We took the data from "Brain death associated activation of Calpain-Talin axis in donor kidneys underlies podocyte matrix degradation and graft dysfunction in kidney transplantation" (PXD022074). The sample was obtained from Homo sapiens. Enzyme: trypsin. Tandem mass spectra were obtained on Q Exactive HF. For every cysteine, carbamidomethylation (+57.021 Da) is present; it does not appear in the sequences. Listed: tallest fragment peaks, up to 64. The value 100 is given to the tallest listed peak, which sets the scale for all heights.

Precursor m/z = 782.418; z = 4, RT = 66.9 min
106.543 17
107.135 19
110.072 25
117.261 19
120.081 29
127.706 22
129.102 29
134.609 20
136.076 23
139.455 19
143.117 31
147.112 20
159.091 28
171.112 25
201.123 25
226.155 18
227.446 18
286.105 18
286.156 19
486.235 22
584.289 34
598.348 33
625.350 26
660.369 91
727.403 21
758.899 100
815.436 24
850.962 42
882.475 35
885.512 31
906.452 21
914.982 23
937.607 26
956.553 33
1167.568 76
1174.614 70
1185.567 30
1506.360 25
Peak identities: y1 +K (147.112), y6 (660.369), y8 +PK (885.512), y9 +A (956.553), y11 +AM(+15.99) (1174.614), y14²⁺ +GWV (758.899), y15²⁺ +L (815.436), y16²⁺ +A (850.962), y17²⁺ +Q (914.982), b5 (625.350), b8 +SAV (882.475), b11 +SES (1185.567), y1-H2O (129.102), b11-H2O (1167.568), b11-H2O²⁺ (584.289), AV-CO internal (143.117), AV internal (171.112), LS internal (201.123), PK internal (226.155), immonium H (110.072), immonium F (120.081), immonium Y (136.076), immonium W (159.091)
Ranked matches:
1. LFNHLSAVSESIQALGWVAM(+15.99)APKPGPYVK	fairly confident
Mods: oxidation on M20
Residues the ladder does not order: L1-L5, S6-V8, S9-S11, G16-V18, A19-M20, P22-K23, P24-V28